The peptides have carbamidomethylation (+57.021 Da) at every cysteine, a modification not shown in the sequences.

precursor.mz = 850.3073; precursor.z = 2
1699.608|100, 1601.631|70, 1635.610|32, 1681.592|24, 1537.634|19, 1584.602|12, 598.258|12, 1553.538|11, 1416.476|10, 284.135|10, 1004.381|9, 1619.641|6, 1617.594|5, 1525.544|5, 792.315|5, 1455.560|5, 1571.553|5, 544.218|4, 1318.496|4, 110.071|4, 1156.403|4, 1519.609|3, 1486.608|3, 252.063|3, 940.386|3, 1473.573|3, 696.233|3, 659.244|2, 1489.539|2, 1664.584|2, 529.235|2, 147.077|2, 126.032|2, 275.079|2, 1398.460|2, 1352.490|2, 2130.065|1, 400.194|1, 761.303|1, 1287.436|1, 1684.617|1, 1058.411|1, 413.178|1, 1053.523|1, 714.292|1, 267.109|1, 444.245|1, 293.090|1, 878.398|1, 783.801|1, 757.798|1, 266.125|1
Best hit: DAGRES(ph)PTM(ox)DMEHQ [favoured, 75%]; DAGRES(ph)P(ox)TMDMEHQ [outside chance, 20%]
Protein: ADAM10 endopeptidase (A0A913XV00); Protein's organism: Exaiptasia diaphana
Matched peaks (first sequence): 1699.608 p | 598.258 b6-H3PO4 | 1553.538 b13 | 1416.476 b12 | 284.135 y2 | 1004.381 y8 | 1525.544 a13 | 1455.560 b13-H3PO4 | 544.218 y4 | 1318.496 b12-H3PO4 | 110.071 immonium H | 1156.403 b10 | 1486.608 y13-H3PO4 | 940.386 y8-CH4SO | 696.233 b6 | 659.244 y5 | 1489.539 b13-CH4SO | 529.235 b5 | 147.077 y1 | 1398.460 b12-H2O | 1352.490 b12-CH4SO | 400.194 b4 | 1287.436 b11 | 1058.411 b10-H3PO4 | 413.178 y3 | 267.109 y2-NH3 | 266.125 y2-H2O

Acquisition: Sampled organism(s): Exaiptasia diaphana. Conditions of this sample: material: whole anemones; extract: TiO2 phosphopeptide enrichment after high pH fractionation. Protease for the digest: trypsin. Where isotope peaks gave a fragment's charge, it was converted to its singly charged m/z.